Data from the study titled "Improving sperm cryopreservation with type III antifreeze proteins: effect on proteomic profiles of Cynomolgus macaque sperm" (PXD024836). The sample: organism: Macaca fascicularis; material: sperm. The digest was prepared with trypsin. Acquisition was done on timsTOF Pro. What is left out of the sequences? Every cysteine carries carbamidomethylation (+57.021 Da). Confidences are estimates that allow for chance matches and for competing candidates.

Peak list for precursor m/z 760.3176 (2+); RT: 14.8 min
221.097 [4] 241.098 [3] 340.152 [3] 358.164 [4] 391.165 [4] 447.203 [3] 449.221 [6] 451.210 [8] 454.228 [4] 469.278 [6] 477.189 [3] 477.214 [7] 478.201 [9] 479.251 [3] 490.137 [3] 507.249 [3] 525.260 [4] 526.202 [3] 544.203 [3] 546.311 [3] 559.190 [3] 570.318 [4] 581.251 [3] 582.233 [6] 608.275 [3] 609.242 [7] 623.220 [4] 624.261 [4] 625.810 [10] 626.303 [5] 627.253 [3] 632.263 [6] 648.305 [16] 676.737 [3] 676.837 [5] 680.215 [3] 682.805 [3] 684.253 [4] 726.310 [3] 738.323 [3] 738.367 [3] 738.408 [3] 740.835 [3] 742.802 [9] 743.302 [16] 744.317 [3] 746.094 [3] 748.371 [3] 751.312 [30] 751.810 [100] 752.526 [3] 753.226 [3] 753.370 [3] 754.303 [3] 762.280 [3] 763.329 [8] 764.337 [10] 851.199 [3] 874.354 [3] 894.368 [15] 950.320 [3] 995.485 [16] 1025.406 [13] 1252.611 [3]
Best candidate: QQTHMMDVMQDR, probable
Chemical formula: C59H98N20O21S3 | Monoisotopic mass: 1518.6378 Da | Precursor mass error: -11.2 ppm | Explained intensity: 26% | Precursor neutral mass: 1518.621 Da | Order not shown by the fragments: V8-R12
Peak assignments: 358.164 [b3], 477.214 [b4-H2O], 478.201 [b4-NH3], 609.242 [b5-NH3], 632.263 [y10 2+], 648.305 [y5], 751.312 [precursor-H2O 2+], 763.329 [y6], 894.368 [y7], 1025.406 [y8]